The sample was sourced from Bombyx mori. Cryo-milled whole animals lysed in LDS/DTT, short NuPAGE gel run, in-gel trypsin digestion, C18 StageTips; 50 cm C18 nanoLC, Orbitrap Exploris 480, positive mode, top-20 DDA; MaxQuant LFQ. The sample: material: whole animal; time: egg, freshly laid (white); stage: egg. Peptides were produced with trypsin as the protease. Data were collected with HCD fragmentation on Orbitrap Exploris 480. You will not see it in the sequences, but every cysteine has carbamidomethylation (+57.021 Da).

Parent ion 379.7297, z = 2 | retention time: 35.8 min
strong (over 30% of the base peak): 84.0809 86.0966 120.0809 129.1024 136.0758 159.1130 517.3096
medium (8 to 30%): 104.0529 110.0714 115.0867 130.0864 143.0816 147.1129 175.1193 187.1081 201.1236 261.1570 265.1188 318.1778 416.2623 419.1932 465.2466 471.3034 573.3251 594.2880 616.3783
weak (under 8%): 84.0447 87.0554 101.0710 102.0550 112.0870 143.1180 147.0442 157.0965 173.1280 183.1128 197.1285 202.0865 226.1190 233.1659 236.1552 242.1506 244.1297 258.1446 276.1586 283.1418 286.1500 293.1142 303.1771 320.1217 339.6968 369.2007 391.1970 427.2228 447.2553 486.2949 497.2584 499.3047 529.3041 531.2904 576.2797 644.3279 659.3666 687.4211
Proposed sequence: AAVTLQR
Confidence in the match: confident
Formula: C32H59N11O10; Theoretical neutral mass: 757.4446 Da; Precursor error: +0.3 ppm; Matched intensity: 27%; Backbone bonds with an ion: 6 of 6; Measured neutral mass: 757.445 Da; Order not fixed by the main ion series: none
Peak labels: 86.0966 (L/I immonium); 517.3096 (y4); 616.3783 (y5); 115.0867 (a2); 175.1193 (y1); 143.0816 (b2); 416.2623 (y3); 84.0447 (Q-NH3 immonium); 303.1771 (y2); 101.0710 (Q immonium); 499.3047 (y4-H2O); 687.4211 (y6); 286.1500 (y2-NH3); 112.0870 (R-NH3 immonium); 242.1506 (b3)